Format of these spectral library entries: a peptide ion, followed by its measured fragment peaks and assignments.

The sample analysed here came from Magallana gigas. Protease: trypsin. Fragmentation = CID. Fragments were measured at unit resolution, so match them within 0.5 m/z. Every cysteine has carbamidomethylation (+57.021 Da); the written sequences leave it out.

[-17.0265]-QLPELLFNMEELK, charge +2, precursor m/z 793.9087
564.36 28 b(5)
677.39 31 b(6)
681.85 49 y(11)^2
732.30 16
735.63 14
738.45 16
743.51 9
748.02 23
749.31 12
750.41 23
751.60 12
752.48 11
756.77 10
757.72 10
758.47 20
759.52 11
762.79 9
763.52 37 y(6)
764.39 9 y(6)+i
765.59 10
766.46 14
767.36 15
770.48 15
771.47 10
772.22 15
773.09 24
774.11 9
775.45 52
776.45 63
777.70 33
778.89 15
779.72 14
782.00 26
783.03 11
784.59 39 parent-H2O^2
785.51 18
808.17 100
809.04 10
816.26 18
817.25 9
824.43 20 b(7)
845.98 14
862.80 23
863.54 10
864.72 9
885.88 11
890.80 24
897.38 9
899.75 18
900.41 13
901.06 23
910.39 59 y(7)
911.27 8 y(7)+i
913.62 11
933.17 32
934.09 37
937.59 10
938.67 16
939.44 17
970.99 11
989.91 24
990.55 17
991.18 15
1023.53 17 y(8)
Estimated confidence: 99%

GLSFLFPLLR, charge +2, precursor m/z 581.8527
288.21 3 y(2)
359.22 4
375.32 3
387.27 13 b(4)-H2O
405.22 5 b(4)
416.30 4
453.38 3
472.38 3
487.76 7
490.23 11 a(5)
496.68 16 y(8)^2
498.32 50 y(4)
500.29 17 b(5)-H2O
505.61 5
510.30 3
516.30 3
517.45 5
518.24 42 b(5)
523.12 3
525.01 3
529.24 5
531.33 3
534.19 4
535.44 6
536.38 4
537.25 4
538.30 3
545.29 6
546.33 4
547.30 4
548.45 3
553.32 5 y(9)^2
554.20 4
557.29 8
558.40 3
559.53 6
561.37 4
563.36 33
564.30 22
565.36 6
566.35 4
567.12 5
569.19 3
570.12 5
572.65 74 parent-H2O^2
573.37 14
588.26 8
637.33 3 a(6)
645.38 100 y(5)
646.39 6 y(5)+i
647.34 12 b(6)-H2O
661.37 3
665.33 31 b(6)
666.20 3 b(6)+i
672.53 3
676.36 4
677.22 6
758.43 32 y(6)
762.43 3 b(7)
770.42 3
788.33 3
905.49 9 y(7)
988.46 4 b(9)
992.52 8 y(8)
Estimated confidence: 99%

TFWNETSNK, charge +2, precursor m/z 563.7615
221.14 32 a(2)
242.21 11
249.18 20 b(2)
361.34 8
386.27 8
431.30 7 y(4)-H2O
435.37 9 b(3)
439.63 21
440.31 8
442.32 10
444.36 14
448.56 7
449.34 15 y(4)
461.70 7
485.44 9
497.37 13
513.43 7 y(8)^2
515.37 15
519.45 8
527.24 6
528.19 12
529.04 8
530.22 6
531.34 8 b(4)-H2O
533.37 9
536.45 8
537.50 7
540.45 8
541.39 17
542.50 15
543.59 10
544.45 8
545.37 50
546.32 49
547.41 7
549.38 9 b(4)
550.67 8
551.66 36
554.05 69
555.00 67
555.75 8
586.37 10
588.42 9
612.42 11
613.45 13
639.46 9
640.41 7
641.41 9
655.74 10
677.56 7
678.42 9 b(5)
679.48 9
683.43 12
685.47 6
692.38 22 y(6)
693.35 6 y(6)+i
742.50 25
743.61 9
814.50 10
859.53 7
878.43 100 y(7)
879.45 36 y(7)+i
885.49 25
886.51 8
Estimated confidence: 98%

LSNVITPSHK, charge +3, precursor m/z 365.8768
173.16 7 a(2)
194.19 16
199.18 15
201.18 17 b(2)
227.23 14
234.75 13
249.31 12
264.42 10 b(5)^2
265.37 11
284.39 7 y(2)
285.31 11 y(5)^2
314.94 34 b(6)^2
321.33 9
331.25 9
337.32 8
338.40 9
339.41 13
340.43 16
341.38 34
343.53 15
344.49 17
345.35 9
347.41 21
348.39 43
350.34 8
351.02 19
351.76 8
354.03 78
354.85 18
356.48 67
357.33 43
359.30 100
360.03 32 parent-H2O^3
378.80 13
387.32 29
388.31 11
400.26 7
414.32 22 b(4)
415.30 8 b(4)+i
417.47 9
425.54 8
426.58 13
435.40 10
440.48 14
444.36 11
448.48 40 y(8)^2
455.84 20
468.30 46 y(4)
469.34 11 y(4)+i
476.27 8
482.93 15
490.60 9
491.88 82 y(9)^2
496.98 24
503.28 32
504.28 10
513.29 10
527.31 21 b(5)
528.33 9 b(5)+i
529.36 22
530.37 9
569.32 24 y(5)
573.39 9
657.36 7
Estimated confidence: 99%